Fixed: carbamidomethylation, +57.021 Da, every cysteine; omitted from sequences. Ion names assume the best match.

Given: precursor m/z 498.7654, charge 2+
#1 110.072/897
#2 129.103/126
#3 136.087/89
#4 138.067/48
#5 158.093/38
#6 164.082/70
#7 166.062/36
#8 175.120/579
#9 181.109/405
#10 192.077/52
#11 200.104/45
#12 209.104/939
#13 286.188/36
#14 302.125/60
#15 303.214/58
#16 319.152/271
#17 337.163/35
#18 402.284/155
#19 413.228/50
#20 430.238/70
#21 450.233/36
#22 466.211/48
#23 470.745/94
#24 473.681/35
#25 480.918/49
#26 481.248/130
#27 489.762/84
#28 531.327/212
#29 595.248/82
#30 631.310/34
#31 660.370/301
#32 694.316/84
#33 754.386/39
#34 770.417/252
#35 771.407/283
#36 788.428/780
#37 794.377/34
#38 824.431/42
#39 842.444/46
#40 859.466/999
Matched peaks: 110.072 is H immonium | 158.093 is y1-NH3 | 175.120 is y1 | 181.109 is a2 | 200.104 is internal AQ | 209.104 is b2 | 286.188 is y2-NH3 | 303.214 is y2 | 319.152 is b3-H2O | 337.163 is b3 | 402.284 is y3 | 430.238 is y7 2+ | 489.762 is prec-H2O 2+ | 531.327 is y4 | 595.248 is b5 | 660.370 is y5 | 694.316 is b6 | 770.417 is y6-H2O | 771.407 is y6-NH3 | 788.428 is y6 | 842.444 is y7-NH3 | 859.466 is y7
Candidate peptides:
#1 HAQEEVKR: confident, 99%
PTMs: none
Elemental formula: C41H69N15O14
Calculated mass: 995.5148 Da
Mass error: +1.4 ppm
Cleavages seen: 7 of 7
Taxon: Homo sapiens
Residues whose order the peaks leave open: none

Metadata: Origin (species): Homo sapiens. The experiment used HCD for fragmentation.